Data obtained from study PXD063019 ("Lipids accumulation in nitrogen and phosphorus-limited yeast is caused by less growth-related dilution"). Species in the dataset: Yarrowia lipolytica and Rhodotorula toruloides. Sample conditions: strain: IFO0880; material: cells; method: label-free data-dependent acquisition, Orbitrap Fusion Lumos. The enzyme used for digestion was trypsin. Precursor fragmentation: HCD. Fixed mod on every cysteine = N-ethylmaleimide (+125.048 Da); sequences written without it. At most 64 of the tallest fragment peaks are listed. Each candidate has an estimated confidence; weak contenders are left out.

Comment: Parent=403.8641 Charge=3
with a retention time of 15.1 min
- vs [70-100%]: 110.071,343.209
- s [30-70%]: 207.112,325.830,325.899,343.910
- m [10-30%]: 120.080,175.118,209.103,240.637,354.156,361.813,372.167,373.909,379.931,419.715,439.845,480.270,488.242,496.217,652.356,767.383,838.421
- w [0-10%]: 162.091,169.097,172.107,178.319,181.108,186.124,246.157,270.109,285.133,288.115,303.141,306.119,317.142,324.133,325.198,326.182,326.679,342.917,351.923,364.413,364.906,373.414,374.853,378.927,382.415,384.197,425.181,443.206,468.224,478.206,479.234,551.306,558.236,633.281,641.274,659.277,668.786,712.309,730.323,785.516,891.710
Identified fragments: {"y1": 175.118, "y2": 246.157, "y3": 343.209, "y3(2+)": 172.107, "y4": 480.270, "y4(2+)": 240.637, "y5": 551.306, "y6": 652.356, "y6(2+)": 326.679, "y7": 767.383, "y7(2+)": 384.197, "y8": 838.421, "y8(2+)": 419.715, "y9(2+)": 488.242, "y9(3+)": 325.830, "y10(3+)": 374.853, "b3": 372.167, "b4": 443.206, "b5": 558.236, "b6": 659.277, "b7": 730.323, "y3-H2O": 325.198, "y3-NH3": 326.182, "y9-H2O(2+)": 479.234, "b3-H2O": 354.156, "b6-H2O": 641.274, "b7-H2O": 712.309, "b8-H2O(2+)": 425.181, "a2": 207.112, "PA internal": 169.097, "HA-CO internal": 181.108, "HA internal": 209.103, "FH internal": 285.133, "HAD internal": 324.133, "immonium H": 110.071, "immonium F": 120.080}
Proposed peptides:
  SFHADTAHPAR, probability 99%
Mods: none; Calculated monoisotopic mass: 1208.5687 Da; Intensity explained: 73%; Bonds covered: 10 of 10; Residues the ladder does not order: none